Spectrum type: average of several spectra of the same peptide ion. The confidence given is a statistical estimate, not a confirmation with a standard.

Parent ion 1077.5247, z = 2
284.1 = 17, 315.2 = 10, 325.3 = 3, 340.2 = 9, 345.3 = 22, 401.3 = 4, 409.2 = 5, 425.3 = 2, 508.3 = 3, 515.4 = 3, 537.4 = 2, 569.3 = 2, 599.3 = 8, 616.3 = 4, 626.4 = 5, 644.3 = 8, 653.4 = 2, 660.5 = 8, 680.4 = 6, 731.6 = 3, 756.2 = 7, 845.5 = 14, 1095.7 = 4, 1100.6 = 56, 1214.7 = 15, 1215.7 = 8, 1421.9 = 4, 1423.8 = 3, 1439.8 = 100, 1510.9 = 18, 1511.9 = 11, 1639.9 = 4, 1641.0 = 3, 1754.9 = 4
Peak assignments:
284.1: b3-H2O
345.3: y3
401.3: b4
515.4: b5
616.3: a6
626.4: b6-H2O
644.3: b6
660.5: y6
756.2: y15(2+)
845.5: y8
1100.6: y11
1214.7: y12
1215.7: y12 M+1
1421.9: y14-H2O
1439.8: y14
1510.9: y15
1511.9: y15 M+1
1639.9: y16
1641.0: y16 M+1
Top candidate: ATEVNEAPQNPASGQTVDIGR - 90%
Modified residues: none
Monoisotopic mass: 2153.0349 Da
Cleavages seen: 9 of 20
Residues whose order the peaks leave open: A1-V4, P8-Q9, P11-S13, G14-Q15, T16-D18, I19-R21

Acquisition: The sample was prepared from Zea mays. Fragmentation was carried out by HCD. Fragment m/z values are accurate only to about 0.5.